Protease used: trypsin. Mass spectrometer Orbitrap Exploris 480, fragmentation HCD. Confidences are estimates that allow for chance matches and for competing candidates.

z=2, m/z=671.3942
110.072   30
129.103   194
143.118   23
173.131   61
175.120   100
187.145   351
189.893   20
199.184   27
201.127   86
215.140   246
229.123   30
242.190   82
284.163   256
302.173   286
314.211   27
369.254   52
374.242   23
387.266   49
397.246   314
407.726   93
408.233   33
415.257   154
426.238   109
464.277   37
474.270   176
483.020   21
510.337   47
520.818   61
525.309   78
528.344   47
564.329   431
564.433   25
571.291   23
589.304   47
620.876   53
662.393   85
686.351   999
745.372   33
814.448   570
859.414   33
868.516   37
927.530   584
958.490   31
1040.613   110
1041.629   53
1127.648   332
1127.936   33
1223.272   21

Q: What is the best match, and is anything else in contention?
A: TLSIIKPDAVER
Match probability: 99%

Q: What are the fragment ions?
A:
| m/z | ion |
|---|---|
| 173.131 | internal-LS-CO |
| 175.120 | y1 |
| 187.145 | a2 |
| 201.127 | internal-LS |
| 215.140 | b2 |
| 242.190 | internal-IK |
| 284.163 | b3-H2O |
| 302.173 | b3 |
| 314.211 | internal-LSI |
| 387.266 | a4 |
| 397.246 | b4-H2O |
| 407.726 | y7++ |
| 415.257 | b4 |
| 474.270 | y4 |
| 510.337 | b5-H2O |
| 528.344 | b5 |
| 564.329 | y10++ |
| 571.291 | y5-H2O |
| 589.304 | y5 |
| 620.876 | y11++ |
| 662.393 | prec-H2O++ |
| 686.351 | y6 |
| 814.448 | y7 |
| 868.516 | b8 |
| 927.530 | y8 |
| 1040.613 | y9 |
| 1127.648 | y10 |

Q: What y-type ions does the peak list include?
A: y1, y4, y5, y6, y7, y8, y9, y10 and y11.

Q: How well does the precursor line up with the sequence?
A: Theory gives m/z 671.3905; the error is then +5.6 ppm.